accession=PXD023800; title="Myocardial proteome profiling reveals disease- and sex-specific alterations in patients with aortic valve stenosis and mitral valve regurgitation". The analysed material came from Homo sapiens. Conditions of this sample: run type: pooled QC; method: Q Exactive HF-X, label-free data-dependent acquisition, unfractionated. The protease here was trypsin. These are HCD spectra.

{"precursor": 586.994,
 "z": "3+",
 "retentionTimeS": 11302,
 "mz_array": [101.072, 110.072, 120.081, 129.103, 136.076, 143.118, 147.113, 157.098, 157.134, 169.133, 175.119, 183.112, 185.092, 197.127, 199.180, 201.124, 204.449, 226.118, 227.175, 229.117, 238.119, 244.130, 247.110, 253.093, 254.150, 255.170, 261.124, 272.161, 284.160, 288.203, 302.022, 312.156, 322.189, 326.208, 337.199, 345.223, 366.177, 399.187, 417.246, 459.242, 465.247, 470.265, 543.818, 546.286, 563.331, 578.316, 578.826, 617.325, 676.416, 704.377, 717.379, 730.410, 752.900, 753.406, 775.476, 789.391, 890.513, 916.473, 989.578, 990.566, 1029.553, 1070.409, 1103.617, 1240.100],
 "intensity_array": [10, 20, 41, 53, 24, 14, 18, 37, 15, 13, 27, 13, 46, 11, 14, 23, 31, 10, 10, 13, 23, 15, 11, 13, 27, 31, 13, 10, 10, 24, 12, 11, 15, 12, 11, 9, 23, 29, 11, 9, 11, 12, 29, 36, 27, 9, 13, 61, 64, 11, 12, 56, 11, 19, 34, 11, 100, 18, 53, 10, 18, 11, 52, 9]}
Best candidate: [Formyl]-ILASDKPYILAEELR 85%
Modified residues: formylation on the N-terminus | Chemical formula: C80H131N19O25 | Monoisotopic mass: 1757.9564 Da | Intensity explained: 32% | Cleavages seen: 11 of 14 | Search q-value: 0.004 | Taxon: Homo sapiens | Precursor neutral mass: 1757.960 Da | Order not shown by the fragments: I1-L2, S4-K6
Peak annotations: y1 +R (175.12); y2 +L (288.20); y3 +E (417.25); y4 +E (546.29); y5 +A (617.33); y6 +L (730.41); y9 +PYI (1103.62); y12(2+) +SDK (717.38); y13(2+) +A (752.90); b2 +[Formyl]-IL (255.17); b3 +A (326.21); b7 (753.41); b8 +Y (916.47); b9 +I (1029.55); a2 (227.18); int. LAS-H2O (254.15); int. LAS (272.16); immonium Y (136.08)